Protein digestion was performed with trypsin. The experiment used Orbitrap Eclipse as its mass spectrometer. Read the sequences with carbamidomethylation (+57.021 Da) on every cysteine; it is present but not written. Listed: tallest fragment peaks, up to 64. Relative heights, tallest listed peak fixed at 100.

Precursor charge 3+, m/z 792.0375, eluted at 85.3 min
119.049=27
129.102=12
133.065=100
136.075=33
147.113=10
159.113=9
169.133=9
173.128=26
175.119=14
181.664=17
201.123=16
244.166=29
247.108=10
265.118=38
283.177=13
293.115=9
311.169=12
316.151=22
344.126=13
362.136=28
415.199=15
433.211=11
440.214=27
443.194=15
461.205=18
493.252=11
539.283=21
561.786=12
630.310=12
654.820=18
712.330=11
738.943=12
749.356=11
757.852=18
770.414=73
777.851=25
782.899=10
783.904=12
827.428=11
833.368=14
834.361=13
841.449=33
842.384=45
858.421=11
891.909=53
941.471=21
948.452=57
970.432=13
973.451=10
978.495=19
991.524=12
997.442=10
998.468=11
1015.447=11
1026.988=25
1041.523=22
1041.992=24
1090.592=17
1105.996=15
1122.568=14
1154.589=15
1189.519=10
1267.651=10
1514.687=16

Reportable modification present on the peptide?
None.

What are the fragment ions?
136.075 [immonium Y]; 175.119 [y1]; 265.118 [a2]; 293.115 [b2]; 362.136 [b3-H2O]; 461.205 [b4-H2O]; 561.786 [y10++]; 654.820 [y12++]; 712.330 [y13++]; 770.414 [y6]; 777.851 [y14++]; 833.368 [y15-H2O++]; 841.449 [y7]; 842.384 [y15++]; 891.909 [y16++]; 948.452 [y17++]; 978.495 [y8]; 1122.568 [y10]

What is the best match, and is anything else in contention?
EYSVLVEMDADGSHAPEQLQR (0.99)

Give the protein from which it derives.
Bifunctional apolipoprotein N-acyltransferase/polyprenol monophosphomannose synthase (ppm1, O53493), residues 693 to 713.

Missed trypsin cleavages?
It has none.